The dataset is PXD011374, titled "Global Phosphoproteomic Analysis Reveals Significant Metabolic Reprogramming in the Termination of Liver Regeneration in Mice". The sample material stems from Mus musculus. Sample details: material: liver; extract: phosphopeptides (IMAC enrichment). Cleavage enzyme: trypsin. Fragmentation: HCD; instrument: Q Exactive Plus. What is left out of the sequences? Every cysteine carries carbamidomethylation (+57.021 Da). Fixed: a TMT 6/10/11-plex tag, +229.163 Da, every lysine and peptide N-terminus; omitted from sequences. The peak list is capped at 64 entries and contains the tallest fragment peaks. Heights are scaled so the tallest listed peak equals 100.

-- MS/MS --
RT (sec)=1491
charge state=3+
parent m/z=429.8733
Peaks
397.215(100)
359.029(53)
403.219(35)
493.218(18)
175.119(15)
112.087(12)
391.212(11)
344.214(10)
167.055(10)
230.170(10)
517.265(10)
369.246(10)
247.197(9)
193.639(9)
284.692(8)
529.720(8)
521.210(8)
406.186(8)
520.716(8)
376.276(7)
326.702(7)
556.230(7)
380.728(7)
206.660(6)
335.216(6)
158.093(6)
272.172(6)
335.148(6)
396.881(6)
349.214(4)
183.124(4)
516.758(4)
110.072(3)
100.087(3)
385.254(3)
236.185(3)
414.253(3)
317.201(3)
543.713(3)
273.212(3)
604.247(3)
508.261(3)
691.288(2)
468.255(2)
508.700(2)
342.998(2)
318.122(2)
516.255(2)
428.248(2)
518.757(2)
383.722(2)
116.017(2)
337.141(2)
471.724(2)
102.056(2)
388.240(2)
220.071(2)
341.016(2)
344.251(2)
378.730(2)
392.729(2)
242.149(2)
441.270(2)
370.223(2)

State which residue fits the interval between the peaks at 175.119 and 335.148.
Gap of 160.029 observed, consistent with residue mass 160.031 for cysteine (C) with carbamidomethylation.

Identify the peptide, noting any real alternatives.
RLS(ph)ESACR
Estimated confidence: 0.99

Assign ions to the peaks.
mz,ion
102.056,immonium E
112.087,immonium R-17
158.093,y1-17
175.119,y1
193.639,b1^2+
230.170,intact tag
284.692,b3-98^2+
318.122,y2-17
335.148,y2
349.214,b4-98^2+
392.729,b5-98^2+
397.215,precursor-98^3+
406.186,y3
428.248,b6-98^2+
493.218,y4
508.261,b7-98^2+
604.247,y5-18
691.288,y6-98

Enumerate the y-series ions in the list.
y1, y2, y3 and y4.